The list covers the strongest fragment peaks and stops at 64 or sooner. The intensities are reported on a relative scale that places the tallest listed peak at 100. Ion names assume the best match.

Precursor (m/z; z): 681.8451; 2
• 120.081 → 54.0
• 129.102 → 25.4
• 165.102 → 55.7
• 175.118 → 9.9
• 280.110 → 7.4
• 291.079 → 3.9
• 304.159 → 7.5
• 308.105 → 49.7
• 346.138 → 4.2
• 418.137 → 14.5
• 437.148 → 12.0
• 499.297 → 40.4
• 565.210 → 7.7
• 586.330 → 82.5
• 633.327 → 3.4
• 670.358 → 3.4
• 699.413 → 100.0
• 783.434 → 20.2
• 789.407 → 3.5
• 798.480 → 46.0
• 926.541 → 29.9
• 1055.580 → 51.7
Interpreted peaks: 175.118 y1 +R | 499.297 y4 +PLN | 586.330 y5 +S | 699.413 y6 +L | 798.480 y7 +V | 926.541 y8 +Q | 1055.580 y9 +E | 308.105 b2 +FC(cam) | 437.148 b3 +E | 565.210 b4 +Q | 280.110 a2 | 418.137 C(cam)EQ internal | 120.081 Imm-F
Best candidate: FC(cam)EQVLSPLNR, 0.99
PTMs: carbamidomethylation on C2
Monoisotopic mass: 1361.6762 Da
Error: -0.4 ppm
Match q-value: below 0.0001
Protein's organism: Pseudomonas putida

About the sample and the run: The origin of the sample is Pseudomonas putida KT2440. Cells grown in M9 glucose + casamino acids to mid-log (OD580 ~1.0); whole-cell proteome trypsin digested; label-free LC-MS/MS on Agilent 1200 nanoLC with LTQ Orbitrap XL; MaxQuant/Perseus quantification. Recorded for this sample: strain: PaW85 (KT2440 isogenic); material: whole cells; genotype: wild type; medium: M9 glucose + casamino acids; time: mid-log phase. Protein cleavage by trypsin. Measurements were performed with LTQ Orbitrap XL as the instrument.